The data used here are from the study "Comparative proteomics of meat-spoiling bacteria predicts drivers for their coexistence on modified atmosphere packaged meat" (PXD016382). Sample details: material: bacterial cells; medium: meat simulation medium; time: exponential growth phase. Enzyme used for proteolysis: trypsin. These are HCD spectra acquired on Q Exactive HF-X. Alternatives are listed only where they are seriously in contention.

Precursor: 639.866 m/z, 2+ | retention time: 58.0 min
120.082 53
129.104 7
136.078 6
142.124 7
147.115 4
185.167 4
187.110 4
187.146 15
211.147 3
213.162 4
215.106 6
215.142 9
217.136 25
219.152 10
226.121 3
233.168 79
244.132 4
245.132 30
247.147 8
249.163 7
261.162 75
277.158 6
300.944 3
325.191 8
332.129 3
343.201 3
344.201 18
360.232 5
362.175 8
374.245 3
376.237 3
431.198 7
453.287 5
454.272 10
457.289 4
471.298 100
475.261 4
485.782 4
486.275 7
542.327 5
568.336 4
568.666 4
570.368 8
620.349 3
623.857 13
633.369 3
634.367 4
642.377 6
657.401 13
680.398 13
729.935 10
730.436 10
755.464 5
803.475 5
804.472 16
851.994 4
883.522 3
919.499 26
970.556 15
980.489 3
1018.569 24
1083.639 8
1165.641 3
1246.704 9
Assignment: LFVDFSVPLNK
How sure: secure
PTMs: none
Calculated mass: 1277.7020 Da
From protein: M3 family oligoendopeptidase (C122C_0858, A0A9Q3SW36)
Location: 94-104
Organism: Leuconostoc gasicomitatum
Observed mass: 1277.717 Da
Order not shown by the fragments: none
Explained peaks: y(4) at 471.30; a(2) at 233.17; b(2) at 261.16; immonium F at 120.08; y(8) at 919.50; b(9) at 1018.57; y(7) at 804.47; y(6) at 657.40; internal FV-CO at 219.15; y(4)-NH3 at 454.27; internal FVD at 362.18; internal FV at 247.15; y(5) at 570.37; internal PLN at 325.19; y(1)-H2O at 129.10; internal VD at 215.11; b(3) at 360.23; y(4)-H2O at 453.29; y(2)-NH3 at 244.13; y(1) at 147.12; b(4) at 475.26; internal SV at 187.11; y(10) at 1165.64; internal PL at 211.15; y(3) at 374.25